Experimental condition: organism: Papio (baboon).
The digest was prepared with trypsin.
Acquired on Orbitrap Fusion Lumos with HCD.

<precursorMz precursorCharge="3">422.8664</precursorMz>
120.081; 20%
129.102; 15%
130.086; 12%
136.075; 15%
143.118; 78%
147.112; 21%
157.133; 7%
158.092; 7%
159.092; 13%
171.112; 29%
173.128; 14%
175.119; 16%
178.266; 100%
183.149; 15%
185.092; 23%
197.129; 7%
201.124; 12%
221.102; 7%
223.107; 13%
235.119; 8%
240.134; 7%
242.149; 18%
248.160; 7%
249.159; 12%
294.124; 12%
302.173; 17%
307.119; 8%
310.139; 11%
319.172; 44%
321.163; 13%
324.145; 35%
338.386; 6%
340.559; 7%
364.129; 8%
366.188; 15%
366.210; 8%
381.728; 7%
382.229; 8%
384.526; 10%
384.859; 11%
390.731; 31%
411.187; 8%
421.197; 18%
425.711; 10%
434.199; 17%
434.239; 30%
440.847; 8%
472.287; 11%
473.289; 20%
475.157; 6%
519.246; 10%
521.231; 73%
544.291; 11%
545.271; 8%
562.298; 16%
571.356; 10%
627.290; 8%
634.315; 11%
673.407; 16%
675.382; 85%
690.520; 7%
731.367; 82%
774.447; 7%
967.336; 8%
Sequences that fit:
* DPWHPLSDGSR	99%
Modifications: none
Elemental formula: C55H79N17O18
Explained intensity: 30%
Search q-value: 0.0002
From protein: Chronophin (PDXP, A0A096NJX4)
Residues the ladder does not order: P2-H4, G9-S10
Peak identities: y1+ 175.119, y3+ 319.172, y4+ 434.199, y5+ 521.231, y6+ 634.315, y7+ 731.367, y7++ 366.188, y10+++ 384.526, y1-NH3+ 158.092, y8-H2O++ 425.711, y9-NH3++ 519.246, a2+ 185.092, internal PWH 421.197, imm W 159.092, y10+++ iso1 384.859